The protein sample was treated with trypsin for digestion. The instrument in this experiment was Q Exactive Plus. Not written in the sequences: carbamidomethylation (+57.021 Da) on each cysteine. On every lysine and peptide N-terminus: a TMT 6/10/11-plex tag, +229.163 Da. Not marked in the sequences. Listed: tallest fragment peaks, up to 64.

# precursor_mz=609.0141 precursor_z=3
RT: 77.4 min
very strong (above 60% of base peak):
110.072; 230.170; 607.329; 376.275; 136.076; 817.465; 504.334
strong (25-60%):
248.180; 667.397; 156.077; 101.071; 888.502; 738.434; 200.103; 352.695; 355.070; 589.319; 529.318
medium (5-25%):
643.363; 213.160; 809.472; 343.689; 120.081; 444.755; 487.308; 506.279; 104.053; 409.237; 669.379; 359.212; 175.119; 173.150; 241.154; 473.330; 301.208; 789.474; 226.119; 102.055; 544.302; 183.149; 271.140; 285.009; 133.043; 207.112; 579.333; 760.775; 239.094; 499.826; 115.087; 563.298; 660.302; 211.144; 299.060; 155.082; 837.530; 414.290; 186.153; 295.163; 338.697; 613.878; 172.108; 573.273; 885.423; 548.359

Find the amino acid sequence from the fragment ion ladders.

The precursor sits at m/z 609.0141 with charge 3+, so the neutral mass is 1824.020 Da.

Take water plus a proton (19.018) as the start and read the y series from the C-terminus:
y1 376.275: +357.257 = K(+229.16)
y2 504.334: +128.059 = Q
y3 667.397: +163.063 = Y
y4 738.434: +71.037 = A
y5 809.472: +71.038 = A
Gap between the last y ion and the whole peptide (MH+): 1015.56 = a gap that this step does not resolve

b series, N-terminal end first, starting from the mass of a proton (1.007):
b1 359.212: +358.205 = E with the terminal +229.16
b2 506.279: +147.067 = F
b3 607.329: +101.050 = T
b5 817.465: +210.136 = perhaps L/I + P (order unknown)
b6 888.502: +71.037 = A

From b 888.502, y 809.472 and the neutral mass: 128.06 = Q

These steps get as far as EFT[210.136 Da]AQAAYQK, leaving the gaps open.

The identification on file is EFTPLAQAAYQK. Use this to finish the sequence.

210.136 Da is PL, whose residues add up to 210.137.
Its calculated mass is 1824.019 Da, and the precursor gives 1824.020.

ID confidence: 0.99
Fragment ions: 376.275 -> y1; 504.334 -> y2; 667.397 -> y3; 738.434 -> y4; 809.472 -> y5; 359.212 -> b1; 506.279 -> b2; 607.329 -> b3; 817.465 -> b5; 888.502 -> b6; 487.308 -> y2-NH3; 589.319 -> b3-H2O; 579.333 -> a3; 789.474 -> a5; 172.108 -> AQ-CO internal; 183.149 -> PL-CO internal; 200.103 -> AQ internal; 211.144 -> PL internal; 271.140 -> AQA internal; 101.071 -> imm. Q; 102.055 -> imm. E; 120.081 -> imm. F; 136.076 -> imm. Y; 230.170 -> whole tag